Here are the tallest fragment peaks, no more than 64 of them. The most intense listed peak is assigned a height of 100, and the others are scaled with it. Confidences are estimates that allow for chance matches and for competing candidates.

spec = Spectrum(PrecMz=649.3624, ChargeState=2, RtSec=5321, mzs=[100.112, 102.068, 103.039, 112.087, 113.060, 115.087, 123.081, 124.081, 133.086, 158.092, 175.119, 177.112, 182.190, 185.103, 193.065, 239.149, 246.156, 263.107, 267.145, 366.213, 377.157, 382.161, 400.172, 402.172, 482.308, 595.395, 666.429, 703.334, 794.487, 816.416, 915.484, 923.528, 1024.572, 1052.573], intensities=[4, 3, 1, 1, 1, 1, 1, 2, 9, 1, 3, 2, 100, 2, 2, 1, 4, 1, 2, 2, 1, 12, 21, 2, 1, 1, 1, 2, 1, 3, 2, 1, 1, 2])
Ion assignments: 175.119: y1 +R, 246.156: y2 +A, 703.334: y6, 816.416: y7 +L, 915.484: y8 +V, 185.103: b1 +[Formyl]-R, 482.308: b4 +VVV, 595.395: b5 +L, 666.429: b6 +A, 794.487: b7 +Q, 923.528: b8 +E, 1052.573: b9 +E, 158.092: y1-NH3, 267.145: b2-NH3, 366.213: b3-NH3, 1024.572: a9, 112.087: imm(R-NH3)
Proposed sequence: [Formyl]-RVVVLAQEEAR 35%
Measured neutral mass: 1296.710 Da

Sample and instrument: The sample derives from Mycolicibacterium smegmatis MC2 155. The sample: strain: MC2155; treatment: anti-FLAG co-immunoprecipitation. Peptides were produced with trypsin as the protease. Acquired on Q Exactive.